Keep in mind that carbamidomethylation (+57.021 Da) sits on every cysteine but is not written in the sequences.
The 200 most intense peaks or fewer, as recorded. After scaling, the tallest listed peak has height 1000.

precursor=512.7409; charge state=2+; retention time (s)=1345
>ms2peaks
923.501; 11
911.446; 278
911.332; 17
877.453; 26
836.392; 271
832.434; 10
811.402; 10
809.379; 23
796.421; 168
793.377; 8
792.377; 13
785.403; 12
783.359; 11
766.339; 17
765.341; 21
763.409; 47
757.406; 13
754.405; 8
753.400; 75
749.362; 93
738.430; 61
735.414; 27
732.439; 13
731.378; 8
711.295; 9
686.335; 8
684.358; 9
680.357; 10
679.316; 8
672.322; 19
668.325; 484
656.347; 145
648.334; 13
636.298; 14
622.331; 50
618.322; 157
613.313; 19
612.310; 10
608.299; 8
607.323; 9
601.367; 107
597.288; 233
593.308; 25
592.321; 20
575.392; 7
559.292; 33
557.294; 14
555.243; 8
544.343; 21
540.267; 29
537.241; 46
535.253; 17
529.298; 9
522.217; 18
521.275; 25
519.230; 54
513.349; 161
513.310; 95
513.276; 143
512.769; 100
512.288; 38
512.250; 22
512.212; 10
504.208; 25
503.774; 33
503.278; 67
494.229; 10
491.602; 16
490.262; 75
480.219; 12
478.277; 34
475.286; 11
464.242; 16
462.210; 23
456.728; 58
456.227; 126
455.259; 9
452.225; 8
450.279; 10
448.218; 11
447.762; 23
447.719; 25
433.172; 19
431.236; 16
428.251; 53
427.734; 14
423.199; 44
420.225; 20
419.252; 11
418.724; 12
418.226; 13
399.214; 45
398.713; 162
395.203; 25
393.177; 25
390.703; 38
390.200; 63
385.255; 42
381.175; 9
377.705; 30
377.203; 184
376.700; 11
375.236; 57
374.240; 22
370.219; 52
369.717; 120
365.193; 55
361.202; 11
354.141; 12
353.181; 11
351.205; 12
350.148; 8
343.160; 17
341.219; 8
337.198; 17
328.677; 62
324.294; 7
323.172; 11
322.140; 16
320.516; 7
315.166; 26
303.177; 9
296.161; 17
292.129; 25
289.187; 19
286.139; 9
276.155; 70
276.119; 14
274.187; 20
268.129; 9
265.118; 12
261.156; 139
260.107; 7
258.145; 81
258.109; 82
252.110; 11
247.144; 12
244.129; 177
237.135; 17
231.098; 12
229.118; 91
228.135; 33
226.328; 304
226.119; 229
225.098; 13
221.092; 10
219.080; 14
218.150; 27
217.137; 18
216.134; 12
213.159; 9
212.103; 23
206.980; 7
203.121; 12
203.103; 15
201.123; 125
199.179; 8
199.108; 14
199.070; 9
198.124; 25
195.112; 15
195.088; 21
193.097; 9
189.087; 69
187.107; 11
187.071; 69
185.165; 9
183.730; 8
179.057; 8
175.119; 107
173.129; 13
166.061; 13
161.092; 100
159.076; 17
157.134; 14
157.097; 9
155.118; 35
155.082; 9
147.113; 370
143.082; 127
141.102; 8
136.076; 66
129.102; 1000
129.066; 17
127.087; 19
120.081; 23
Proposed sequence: STSMQDTVR
Assignment confidence: 90%
Modifications: none | Monoisotopic mass: 1023.4655 Da | Intensity explained: 11% | Bond coverage: 7 of 8 | Precursor neutral mass: 1023.467 Da | Residues the ladder does not order: S1-T2
Fragment assignments: 161.092 [a2], 175.119 [y1], 189.087 [b2], 258.109 [b3-H2O], 274.187 [y2], 276.119 [b3], 375.236 [y3], 490.262 [y4], 618.322 [y5], 749.362 [y6], 836.392 [y7]
Likely interfering peptide: VEEKEGIPPQQQR, charge 3, m/z 513.27; its peaks: 229.118 [b2], 303.177 [y2], 431.236 [y3], 559.292 [y4], 656.347 [y5], 672.322 [b6], 753.400 [y6], 785.403 [b7], 923.501 [y8]

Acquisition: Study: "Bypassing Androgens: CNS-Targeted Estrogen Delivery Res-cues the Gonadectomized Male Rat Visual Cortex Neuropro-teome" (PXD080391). Sample: Rattus norvegicus. Sample conditions: strain: Brown Norway; material: visual cortex. Peptides were generated by digestion with trypsin. Data were collected on Orbitrap Exploris 480.